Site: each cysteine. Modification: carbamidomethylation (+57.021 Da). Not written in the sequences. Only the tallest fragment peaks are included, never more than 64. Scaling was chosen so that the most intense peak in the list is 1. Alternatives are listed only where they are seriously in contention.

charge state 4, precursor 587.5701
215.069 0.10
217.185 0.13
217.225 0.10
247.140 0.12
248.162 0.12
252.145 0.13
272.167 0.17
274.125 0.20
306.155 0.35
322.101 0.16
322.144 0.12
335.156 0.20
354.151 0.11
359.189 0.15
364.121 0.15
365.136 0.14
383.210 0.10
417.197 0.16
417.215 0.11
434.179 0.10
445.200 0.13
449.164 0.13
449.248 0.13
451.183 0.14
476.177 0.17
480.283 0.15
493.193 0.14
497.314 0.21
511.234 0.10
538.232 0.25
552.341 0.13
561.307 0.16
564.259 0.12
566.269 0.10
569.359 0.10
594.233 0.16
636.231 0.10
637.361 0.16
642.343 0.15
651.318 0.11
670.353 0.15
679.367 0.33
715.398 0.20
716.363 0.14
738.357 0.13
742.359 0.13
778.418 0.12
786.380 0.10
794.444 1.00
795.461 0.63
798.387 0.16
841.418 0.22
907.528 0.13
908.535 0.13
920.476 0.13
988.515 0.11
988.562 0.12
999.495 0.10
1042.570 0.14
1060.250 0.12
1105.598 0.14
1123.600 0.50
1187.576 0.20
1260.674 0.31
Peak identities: 272.17 = y2, 417.20 = internal ESLS, 480.28 = y4-17, 497.31 = y4, 670.35 = y12-18^2+, 679.37 = y12^2+, 794.44 = y7, 907.53 = y8, 908.54 = y8 isotope, 1105.60 = y10-18, 1123.60 = y10, 1260.67 = y11
Call: ILESLSFLSPHSEIPEAPKPR [probable, 90%]
Modifications: none
Mass error: -3.0 ppm
Bond coverage: 7 of 20
Taxon: Mus musculus

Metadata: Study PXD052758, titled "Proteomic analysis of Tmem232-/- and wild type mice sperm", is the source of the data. Derived from Mus musculus. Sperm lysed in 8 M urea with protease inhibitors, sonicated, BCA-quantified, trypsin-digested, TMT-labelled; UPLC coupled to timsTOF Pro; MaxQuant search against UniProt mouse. Sample details: material: sperm from caudal epididymis; time: 8 weeks old; multiplexed genotypes: Tmem232 knockout and wild type. The proteins had been digested by trypsin. Analysis was carried out on timsTOF Pro. Note that fragments of known charge are reported as if singly charged.